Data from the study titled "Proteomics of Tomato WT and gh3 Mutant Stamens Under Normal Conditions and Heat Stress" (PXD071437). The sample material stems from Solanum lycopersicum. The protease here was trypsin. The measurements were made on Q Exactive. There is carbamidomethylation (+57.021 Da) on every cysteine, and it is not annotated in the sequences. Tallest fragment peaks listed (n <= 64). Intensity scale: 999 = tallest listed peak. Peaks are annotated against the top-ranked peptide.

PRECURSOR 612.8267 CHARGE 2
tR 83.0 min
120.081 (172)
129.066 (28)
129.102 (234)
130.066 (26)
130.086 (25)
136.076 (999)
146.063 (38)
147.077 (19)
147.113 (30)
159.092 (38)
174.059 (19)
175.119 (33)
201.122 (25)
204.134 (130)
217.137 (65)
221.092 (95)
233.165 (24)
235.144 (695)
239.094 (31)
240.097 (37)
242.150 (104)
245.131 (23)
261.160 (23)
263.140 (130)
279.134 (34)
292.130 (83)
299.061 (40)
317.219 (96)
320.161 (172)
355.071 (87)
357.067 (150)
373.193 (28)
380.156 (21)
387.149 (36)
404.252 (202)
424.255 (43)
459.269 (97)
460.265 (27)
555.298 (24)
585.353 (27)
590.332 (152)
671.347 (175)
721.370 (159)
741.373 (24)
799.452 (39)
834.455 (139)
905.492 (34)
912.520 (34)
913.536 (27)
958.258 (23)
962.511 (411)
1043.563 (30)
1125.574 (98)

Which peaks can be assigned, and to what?
147.11 (y1), 204.13 (y2), 317.22 (y3), 404.25 (y4), 590.33 (y5), 721.37 (y6), 834.46 (y7), 905.49 (y8), 962.51 (y9), 1125.57 (y10), 263.14 (b2), 320.16 (b3), 129.10 (y1-H2O), 130.09 (y1-NH3), 245.13 (b2-H2O), 235.14 (a2), 129.07 (internal-GA), 201.12 (internal-SL), 221.09 (internal-YG), 242.15 (internal-GAL), 292.13 (internal-YGA), 373.19 (internal-GALM), 136.08 (Y immonium), 159.09 (W immonium)

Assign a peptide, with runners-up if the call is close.
VYGALMWSLGK (99%)

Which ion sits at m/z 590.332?
m/z: 590.332 | Ion: y5 | Description: the last 5 residues (WSLGK), charge 1+

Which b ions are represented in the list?
b2 and b3.

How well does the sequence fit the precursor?
Expected m/z 612.8259; deviation +1.3 ppm.